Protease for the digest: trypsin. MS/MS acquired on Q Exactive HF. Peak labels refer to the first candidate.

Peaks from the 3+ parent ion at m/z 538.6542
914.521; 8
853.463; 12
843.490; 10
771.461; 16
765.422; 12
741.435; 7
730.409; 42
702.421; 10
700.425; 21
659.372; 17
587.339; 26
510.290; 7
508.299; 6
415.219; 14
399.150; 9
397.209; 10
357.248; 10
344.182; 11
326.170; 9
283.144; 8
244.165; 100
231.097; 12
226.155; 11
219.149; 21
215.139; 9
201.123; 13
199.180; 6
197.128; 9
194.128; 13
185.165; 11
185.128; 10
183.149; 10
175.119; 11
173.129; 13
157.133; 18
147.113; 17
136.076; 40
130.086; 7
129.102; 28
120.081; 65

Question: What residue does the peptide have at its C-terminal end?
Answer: K, lysine.

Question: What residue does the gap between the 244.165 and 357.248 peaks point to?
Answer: Gap 113.083: leucine or isoleucine (L/I), residue mass 113.084.

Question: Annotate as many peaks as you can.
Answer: y1-18 (129.102), y1-17 (130.086), y1 (147.113), y2-18 (226.155), y2 (244.165), int LTE-18 (326.170), int LTE (344.182), y3 (357.248), int ALTE (415.219), y5 (587.339), b7 (659.372), y6 (700.425), b8 (730.409), y7 (771.461), b9 (843.490)

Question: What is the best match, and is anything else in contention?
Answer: KVVSSTGALALTEIPK
Match probability: 0.99

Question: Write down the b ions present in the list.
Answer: b7, b8 and b9.

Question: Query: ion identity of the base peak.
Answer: m/z 244.165 is assigned as y2, that is, the last 2 residues (PK), charge 1+.